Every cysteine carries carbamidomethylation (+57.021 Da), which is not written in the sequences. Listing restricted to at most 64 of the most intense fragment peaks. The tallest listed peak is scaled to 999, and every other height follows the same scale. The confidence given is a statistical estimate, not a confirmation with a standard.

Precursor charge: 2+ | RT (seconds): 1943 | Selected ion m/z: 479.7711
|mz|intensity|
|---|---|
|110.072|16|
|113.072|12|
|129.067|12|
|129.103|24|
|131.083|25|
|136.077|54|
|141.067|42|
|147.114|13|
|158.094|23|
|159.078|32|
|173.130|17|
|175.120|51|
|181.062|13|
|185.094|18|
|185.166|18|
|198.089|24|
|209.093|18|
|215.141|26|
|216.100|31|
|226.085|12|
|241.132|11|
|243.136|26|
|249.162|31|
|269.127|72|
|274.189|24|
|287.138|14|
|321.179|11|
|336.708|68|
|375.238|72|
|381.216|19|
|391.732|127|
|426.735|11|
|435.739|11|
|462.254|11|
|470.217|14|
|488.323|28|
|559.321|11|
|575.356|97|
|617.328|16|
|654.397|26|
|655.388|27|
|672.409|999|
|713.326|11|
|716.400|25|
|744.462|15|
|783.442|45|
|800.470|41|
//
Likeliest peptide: ASQPSLTVR
Confidence in the match: 99%
Close rivals: none found
Modifications: none | Chemical formula: C40H71N13O14 | Matched intensity: 82% | Species: Homo sapiens | Observed mass: 957.528 Da
Annotated peaks: 175.120: y1; 274.189: y2; 375.238: y3; 488.323: y4; 575.356: y5; 672.409: y6; 336.708: y6++; 800.470: y7; 159.078: b2; 287.138: b3; 158.094: y1-NH3; 654.397: y6-H2O; 655.388: y6-NH3; 783.442: y7-NH3; 391.732: y7-H2O++; 435.739: y8-NH3++; 141.067: b2-H2O; 269.127: b3-H2O; 131.083: a2; 185.094: int(PS); 198.089: int(SQ-H2O); 215.141: int(LT); 216.100: int(SQ)

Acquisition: The sample was obtained from Homo sapiens. Proteins were digested with trypsin. Method used for fragmentation: HCD.